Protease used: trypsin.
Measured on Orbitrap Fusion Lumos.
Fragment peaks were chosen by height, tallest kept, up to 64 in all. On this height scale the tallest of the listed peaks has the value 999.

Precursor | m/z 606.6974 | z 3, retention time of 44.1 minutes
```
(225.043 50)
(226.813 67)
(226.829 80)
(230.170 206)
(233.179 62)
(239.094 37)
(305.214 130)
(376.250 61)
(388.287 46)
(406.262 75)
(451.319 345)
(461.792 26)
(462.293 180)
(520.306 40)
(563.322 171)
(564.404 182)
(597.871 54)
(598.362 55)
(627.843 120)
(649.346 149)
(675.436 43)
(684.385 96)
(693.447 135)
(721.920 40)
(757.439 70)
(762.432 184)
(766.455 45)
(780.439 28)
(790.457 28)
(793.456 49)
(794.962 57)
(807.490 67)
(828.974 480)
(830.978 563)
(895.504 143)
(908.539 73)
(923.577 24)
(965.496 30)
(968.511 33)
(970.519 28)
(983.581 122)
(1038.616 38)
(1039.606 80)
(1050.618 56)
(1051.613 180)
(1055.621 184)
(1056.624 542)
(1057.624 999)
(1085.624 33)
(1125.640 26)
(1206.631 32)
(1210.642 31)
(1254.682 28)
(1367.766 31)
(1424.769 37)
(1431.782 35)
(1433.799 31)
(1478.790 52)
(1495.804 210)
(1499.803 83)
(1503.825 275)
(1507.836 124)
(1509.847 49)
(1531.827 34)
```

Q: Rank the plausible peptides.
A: [+304.2071]-AK[+304.2071]DSDEIK[+304.2071] (near certain)

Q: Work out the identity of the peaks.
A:
m/z 305.214: intact tag
m/z 376.250: b1+
m/z 451.319: y1+
m/z 462.293: b3++
m/z 563.322: b5++
m/z 564.404: y2+
m/z 627.843: b6++
m/z 675.436: y3-H2O+
m/z 684.385: b7++
m/z 693.447: y3+
m/z 721.920: y7++
m/z 790.457: y4-H2O+
m/z 895.504: y5+
m/z 923.577: b3+
m/z 1125.640: b5+
m/z 1254.682: b6+
m/z 1367.766: b7+

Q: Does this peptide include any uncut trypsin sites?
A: The missed-cleavage count is 1, with no cut after K2.

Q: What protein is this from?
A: Ribosome maturation factor RimM (rimM, Q6ML96), residues 44 to 51.